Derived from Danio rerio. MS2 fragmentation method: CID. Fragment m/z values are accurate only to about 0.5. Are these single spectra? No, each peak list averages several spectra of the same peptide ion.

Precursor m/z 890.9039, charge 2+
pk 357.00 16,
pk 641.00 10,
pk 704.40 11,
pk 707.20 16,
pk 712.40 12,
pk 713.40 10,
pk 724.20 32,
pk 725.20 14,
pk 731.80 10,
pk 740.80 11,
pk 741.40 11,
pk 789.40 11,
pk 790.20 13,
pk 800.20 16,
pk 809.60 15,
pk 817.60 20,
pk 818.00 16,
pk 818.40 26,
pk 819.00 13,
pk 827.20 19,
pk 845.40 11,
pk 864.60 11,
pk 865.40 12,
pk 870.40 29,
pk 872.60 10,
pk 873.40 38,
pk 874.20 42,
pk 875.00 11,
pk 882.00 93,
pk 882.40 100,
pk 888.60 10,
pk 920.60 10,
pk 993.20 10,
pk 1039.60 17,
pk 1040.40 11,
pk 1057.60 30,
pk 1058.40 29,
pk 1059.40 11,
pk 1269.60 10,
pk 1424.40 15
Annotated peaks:
  357.00 y3
  707.20 b6-NH3
  712.40 y12^2
  724.20 b6
  725.20 b6 isotope
  740.80 y13^2
  789.40 y7
  818.00 b14^2
  882.00 p-H2O^2
  920.60 y8
  1057.60 y9
  1424.40 b12
Ranked matches: {"WNGHNDHMGSC[Carbamidomethyl]KPIK": "90%"}
Elemental formula: C75H113N25O22S2
Cleavages seen: 7 of 14
Order taken from the database: W1-N2, H4-D6, G9-K12, P13-I14